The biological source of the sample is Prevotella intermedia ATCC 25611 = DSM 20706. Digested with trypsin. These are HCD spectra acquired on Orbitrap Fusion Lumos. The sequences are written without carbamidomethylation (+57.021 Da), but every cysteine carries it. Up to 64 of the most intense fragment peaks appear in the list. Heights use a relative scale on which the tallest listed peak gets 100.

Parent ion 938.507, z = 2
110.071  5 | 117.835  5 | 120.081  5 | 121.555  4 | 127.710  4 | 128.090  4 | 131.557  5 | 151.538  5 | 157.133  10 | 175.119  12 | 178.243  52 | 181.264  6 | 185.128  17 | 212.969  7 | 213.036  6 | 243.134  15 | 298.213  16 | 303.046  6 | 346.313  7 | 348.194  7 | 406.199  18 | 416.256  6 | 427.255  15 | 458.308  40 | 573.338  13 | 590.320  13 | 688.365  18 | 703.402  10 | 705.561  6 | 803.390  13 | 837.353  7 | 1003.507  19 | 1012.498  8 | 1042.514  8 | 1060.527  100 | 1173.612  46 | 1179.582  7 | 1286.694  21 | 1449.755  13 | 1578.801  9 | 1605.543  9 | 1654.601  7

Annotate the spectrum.
  175.119 y1
  458.308 y4
  573.338 y5
  688.365 y6
  803.390 y7
  1003.507 y9
  1060.527 y10
  1173.612 y11
  1286.694 y12
  1449.755 y13
  1578.801 y14
  185.128 b2
  298.213 b3
  427.255 b4
  590.320 b5
  703.402 b6
  1042.514 y10-H2O
  157.133 a2
  243.134 int. LE
  406.199 int. LEY

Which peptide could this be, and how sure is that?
{"AILEYLIGSLDDDGLLR": "99%"}

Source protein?
RNA polymerase sigma-54 factor (rpoN, A0A2G8IA13), residues 144 to 160.

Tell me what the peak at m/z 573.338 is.
The ion y5 accounts for m/z 573.338: the last 5 residues (DGLLR), charge 1+.

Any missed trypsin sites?
Count: 0.